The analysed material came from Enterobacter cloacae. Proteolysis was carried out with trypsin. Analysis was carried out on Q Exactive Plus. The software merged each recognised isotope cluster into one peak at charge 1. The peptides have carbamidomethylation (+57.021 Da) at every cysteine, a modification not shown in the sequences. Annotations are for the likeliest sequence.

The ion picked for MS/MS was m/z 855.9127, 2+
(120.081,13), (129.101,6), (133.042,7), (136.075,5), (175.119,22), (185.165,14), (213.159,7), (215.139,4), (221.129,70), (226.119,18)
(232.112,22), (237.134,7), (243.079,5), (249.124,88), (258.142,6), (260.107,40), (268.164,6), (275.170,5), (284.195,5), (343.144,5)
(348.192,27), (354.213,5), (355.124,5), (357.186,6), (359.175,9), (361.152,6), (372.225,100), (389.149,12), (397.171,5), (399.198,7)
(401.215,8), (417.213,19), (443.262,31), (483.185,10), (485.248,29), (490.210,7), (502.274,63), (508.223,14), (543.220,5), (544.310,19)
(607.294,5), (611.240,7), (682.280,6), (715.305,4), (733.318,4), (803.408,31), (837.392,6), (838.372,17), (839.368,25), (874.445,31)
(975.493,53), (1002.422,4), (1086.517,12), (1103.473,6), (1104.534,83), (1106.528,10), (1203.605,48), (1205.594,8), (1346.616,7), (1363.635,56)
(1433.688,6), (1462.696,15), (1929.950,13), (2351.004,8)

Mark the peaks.
120.081 (immonium F); 129.101 (y1-18); 133.042 (immonium C(cam)); 221.129 (a2); 226.119 (int(PQ)); 232.112 (int(VC-28)); 249.124 (b2); 258.142 (y2-17); 260.107 (int(VC)); 275.170 (y2); 343.144 (int(CVT-18)); 348.192 (b3); 354.213 (y3-18); 359.175 (int(VCV)); 361.152 (int(CVT)); 372.225 (y3); 389.149 (int(CVE)); 443.262 (y4); 490.210 (b4-18); 508.223 (b4); 544.310 (y5); 607.294 (b5); 803.408 (y7); 874.445 (y8); 975.493 (y9); 1086.517 (y10-18); 1104.534 (y10); 1203.605 (y11); 1346.616 (y12-17); 1363.635 (y12); 1462.696 (y13)

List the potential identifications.
#1 TFVCVETACVTAPQK - 99%

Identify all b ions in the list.
b2, b3, b4 and b5.

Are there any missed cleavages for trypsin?
No site was missed.

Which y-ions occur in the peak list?
y2, y3, y4, y5, y7, y8, y9, y10, y11, y12 and y13.

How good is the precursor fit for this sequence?
Against the calculated m/z of 855.9131, the error is -0.5 ppm.